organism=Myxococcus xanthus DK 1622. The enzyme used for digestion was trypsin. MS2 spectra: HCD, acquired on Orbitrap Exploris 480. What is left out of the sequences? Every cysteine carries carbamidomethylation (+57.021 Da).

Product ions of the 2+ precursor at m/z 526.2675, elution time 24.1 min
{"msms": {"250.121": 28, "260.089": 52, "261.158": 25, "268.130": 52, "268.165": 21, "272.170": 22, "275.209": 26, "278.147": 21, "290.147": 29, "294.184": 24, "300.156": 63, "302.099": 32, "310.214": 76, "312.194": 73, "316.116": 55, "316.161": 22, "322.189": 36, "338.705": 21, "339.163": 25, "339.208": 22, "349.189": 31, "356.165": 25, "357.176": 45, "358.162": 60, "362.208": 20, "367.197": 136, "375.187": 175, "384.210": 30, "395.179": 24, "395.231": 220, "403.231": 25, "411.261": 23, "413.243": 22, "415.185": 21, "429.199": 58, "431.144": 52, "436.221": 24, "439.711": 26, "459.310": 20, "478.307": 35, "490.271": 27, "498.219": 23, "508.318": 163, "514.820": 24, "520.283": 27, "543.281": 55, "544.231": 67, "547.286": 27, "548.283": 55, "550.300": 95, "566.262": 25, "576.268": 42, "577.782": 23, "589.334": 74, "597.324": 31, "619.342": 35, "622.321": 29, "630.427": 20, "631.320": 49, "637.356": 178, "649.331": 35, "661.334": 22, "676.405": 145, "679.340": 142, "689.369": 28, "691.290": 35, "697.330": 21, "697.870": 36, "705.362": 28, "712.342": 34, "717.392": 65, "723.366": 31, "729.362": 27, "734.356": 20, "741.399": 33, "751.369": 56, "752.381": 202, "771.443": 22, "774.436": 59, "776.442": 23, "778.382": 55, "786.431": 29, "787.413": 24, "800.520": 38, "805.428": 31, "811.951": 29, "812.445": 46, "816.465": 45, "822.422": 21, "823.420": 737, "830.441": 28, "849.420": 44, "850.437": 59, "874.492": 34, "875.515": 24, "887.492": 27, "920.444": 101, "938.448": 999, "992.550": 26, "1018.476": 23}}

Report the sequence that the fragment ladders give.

Converting the precursor at m/z 526.2675 (2+) to neutral mass gives 1050.520 Da.

The y-ion series, read from the C-terminus, with a start of 19.018 (water plus a proton):
y ion 395.231: +376.213 = an unassigned stretch
y ion 508.318: +113.087 = L/I
y ion 637.356: +129.038 = E
y ion 752.381: +115.025 = D
y ion 823.420: +71.039 = A
y ion 938.448: +115.028 = D
From the last y ion to the intact peptide (MH+): 113.08 = L/I

b series | from N-terminus | start H+ (1.007):
b ion 300.156: +299.149 = a gap (could be L/I + W, in either order)
b ion 415.185: +115.029 = D
b ion 544.231: +129.046 = E

Reading, N- to C-terminus: LDADEL{376.213} (unresolved stretches are given as masses). L = Leu or Ile.

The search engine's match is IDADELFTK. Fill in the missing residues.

376.213: FTK, 376.211 by calculation
Calculated mass 1050.523 Da; observed 1050.520 Da.

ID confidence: confident, 99%
Ion assignments: 261.158: int(LF); 300.156: b3; 302.099: int(DAD); 316.116: int(ADE); 358.162: int(DEL); 362.208: int(LFT); 395.231: y3; 415.185: b4; 429.199: int(ADEL); 431.144: int(DADE); 508.318: y4; 544.231: b5; 619.342: y5-H2O; 637.356: y5; 752.381: y6; 823.420: y7; 920.444: y8-H2O; 938.448: y8